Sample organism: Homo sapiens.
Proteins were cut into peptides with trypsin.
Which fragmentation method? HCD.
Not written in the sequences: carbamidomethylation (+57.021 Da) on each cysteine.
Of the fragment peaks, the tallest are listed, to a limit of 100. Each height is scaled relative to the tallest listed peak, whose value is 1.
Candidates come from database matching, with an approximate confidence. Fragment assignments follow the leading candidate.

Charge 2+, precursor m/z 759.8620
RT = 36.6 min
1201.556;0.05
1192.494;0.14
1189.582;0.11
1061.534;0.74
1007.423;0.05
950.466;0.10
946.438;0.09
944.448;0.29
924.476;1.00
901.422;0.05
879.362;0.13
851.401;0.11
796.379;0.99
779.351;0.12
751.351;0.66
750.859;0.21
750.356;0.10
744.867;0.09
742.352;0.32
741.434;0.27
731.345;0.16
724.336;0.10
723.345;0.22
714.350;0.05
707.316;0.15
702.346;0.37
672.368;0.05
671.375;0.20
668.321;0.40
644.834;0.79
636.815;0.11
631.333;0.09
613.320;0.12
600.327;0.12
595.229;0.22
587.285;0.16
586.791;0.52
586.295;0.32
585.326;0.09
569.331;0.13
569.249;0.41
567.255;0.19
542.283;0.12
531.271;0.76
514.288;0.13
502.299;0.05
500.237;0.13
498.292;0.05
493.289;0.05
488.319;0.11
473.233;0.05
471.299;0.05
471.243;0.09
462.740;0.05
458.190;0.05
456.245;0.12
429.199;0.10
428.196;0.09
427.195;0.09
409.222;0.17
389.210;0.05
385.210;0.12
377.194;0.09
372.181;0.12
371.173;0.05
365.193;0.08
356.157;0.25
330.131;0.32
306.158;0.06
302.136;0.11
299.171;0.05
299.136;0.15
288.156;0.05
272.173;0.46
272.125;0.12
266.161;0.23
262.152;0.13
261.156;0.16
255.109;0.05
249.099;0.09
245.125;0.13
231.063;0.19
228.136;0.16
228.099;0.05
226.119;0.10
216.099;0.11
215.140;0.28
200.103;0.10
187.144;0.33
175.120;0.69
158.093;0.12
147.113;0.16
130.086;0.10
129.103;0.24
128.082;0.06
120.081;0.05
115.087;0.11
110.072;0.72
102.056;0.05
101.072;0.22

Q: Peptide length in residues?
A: 12 residues.

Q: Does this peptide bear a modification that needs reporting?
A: Nope.

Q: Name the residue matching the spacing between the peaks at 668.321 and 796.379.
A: The distance between the peaks is 128.058, which fits the residue mass of glutamine (Q), 128.059.

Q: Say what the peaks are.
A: y(7)+ 924.476, y(6)+ 796.379, y(10)++ 644.834, y(8)++ 531.271, y(8)+ 1061.534, immonium H 110.072, y(1)+ 175.120, precursor-NH3++ 751.351, y(9)-NH3++ 586.791, y(4)+ 569.249, y(5)+ 668.321, y(11)++ 702.346, b(3)+ 330.131, y(9)-H2O++ 586.295, int HK 266.161, immonium Q 101.072, b(6)+ 723.345, precursor-H2O++ 750.859, b(2)+ 231.063, y(3)+ 409.222, int VQ 228.136, y(2)+ 262.152, y(2)-NH3+ 245.125, y(6)-NH3+ 779.351, y(1)-NH3+ 158.093, b(7)+ 851.401, a(3)+ 302.136, y(9)+ 1189.582, b(8)+ 950.466, int VQH 365.193, immonium F 120.081, b(4)+ 458.190, int VQHK 493.289, y(7)++ 462.740

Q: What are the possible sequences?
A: DDVQHKQVCFSR (prob. 99%)